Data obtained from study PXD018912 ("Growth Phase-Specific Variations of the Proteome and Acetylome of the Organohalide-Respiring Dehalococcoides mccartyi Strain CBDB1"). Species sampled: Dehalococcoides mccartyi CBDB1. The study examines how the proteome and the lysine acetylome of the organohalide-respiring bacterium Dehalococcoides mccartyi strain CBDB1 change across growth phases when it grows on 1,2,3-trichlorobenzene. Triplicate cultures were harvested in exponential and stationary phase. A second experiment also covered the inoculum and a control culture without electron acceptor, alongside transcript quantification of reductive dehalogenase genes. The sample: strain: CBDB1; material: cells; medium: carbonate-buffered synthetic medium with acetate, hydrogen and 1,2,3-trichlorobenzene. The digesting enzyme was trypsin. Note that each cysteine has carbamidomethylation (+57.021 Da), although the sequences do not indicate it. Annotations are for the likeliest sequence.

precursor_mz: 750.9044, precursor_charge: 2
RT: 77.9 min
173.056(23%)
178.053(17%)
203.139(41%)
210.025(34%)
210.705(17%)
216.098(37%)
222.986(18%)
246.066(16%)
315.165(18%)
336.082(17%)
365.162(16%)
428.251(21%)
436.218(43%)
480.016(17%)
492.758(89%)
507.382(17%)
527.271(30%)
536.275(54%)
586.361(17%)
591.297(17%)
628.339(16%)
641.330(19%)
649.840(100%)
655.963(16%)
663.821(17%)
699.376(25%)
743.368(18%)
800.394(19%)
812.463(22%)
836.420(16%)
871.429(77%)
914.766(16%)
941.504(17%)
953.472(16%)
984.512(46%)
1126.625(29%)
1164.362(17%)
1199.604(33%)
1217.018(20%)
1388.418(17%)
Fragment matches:
mz,ion
173.056,b1
203.139,y2
216.098,int. SQ
315.165,int. SQV
428.251,int. ISQV
436.218,b10++
492.758,b11++
527.271,b12-H2O++
536.275,b12++
591.297,b13-H2O++
641.330,b14-NH3++
649.840,b14++
743.368,b8
800.394,b9
871.429,b10
984.512,b11
1199.604,b13
Hits: {"(carb)-EGGKTVGAGAISQVLA": "weak, 55%", "none of these": "weak, 45%"}
Precursor neutral mass: 1499.794 Da